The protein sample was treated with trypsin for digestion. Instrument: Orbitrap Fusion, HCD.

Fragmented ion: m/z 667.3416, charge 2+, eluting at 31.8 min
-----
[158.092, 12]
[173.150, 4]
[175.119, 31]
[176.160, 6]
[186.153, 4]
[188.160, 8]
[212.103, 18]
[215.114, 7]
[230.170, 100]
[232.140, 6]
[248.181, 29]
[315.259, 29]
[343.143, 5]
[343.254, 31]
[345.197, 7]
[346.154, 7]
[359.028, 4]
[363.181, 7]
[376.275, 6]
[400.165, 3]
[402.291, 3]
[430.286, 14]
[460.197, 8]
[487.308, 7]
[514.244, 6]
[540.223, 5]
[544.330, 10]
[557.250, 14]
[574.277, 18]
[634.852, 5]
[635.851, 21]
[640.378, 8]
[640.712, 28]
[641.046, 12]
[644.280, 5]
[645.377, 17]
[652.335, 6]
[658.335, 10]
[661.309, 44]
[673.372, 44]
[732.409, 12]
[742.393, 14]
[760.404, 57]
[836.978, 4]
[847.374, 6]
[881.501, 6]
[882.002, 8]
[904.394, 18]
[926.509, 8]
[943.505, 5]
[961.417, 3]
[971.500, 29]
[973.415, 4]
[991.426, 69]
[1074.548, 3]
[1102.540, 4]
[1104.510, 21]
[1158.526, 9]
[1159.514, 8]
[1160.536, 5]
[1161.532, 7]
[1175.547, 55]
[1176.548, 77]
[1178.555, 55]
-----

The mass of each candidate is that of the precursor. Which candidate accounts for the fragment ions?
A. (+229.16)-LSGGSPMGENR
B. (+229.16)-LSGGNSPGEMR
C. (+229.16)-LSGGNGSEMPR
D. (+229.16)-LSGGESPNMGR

Answer: D, (+229.16)-LSGGESPNMGR. Count the b and y ions that match: 8 for A, 8 for B, 8 for C and 16 for D.

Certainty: 99%
Fragment matches: y1-NH3 (158.092), y1 (175.119), internal-PN (212.103), y2-NH3 (215.114), whole tag (230.170), y2 (232.140), a1 (315.259), internal-PNM (343.143), b1 (343.254), y3-NH3 (346.154), y3 (363.181), internal-PNMG (400.165), a2 (402.291), b2 (430.286), y4-NH3 (460.197), b3 (487.308), b4 (544.330), y5-NH3 (557.250), y5 (574.277), y6-NH3 (644.280), a5 (645.377), prec-H2O^2+ (658.335), y6 (661.309), b5 (673.372), a6 (732.409), b6-H2O (742.393), b6 (760.404), y8 (847.374), y9 (904.394), a8 (943.505), b8 (971.500), y10-H2O (973.415), y10 (991.426), a9 (1074.548), b9 (1102.540)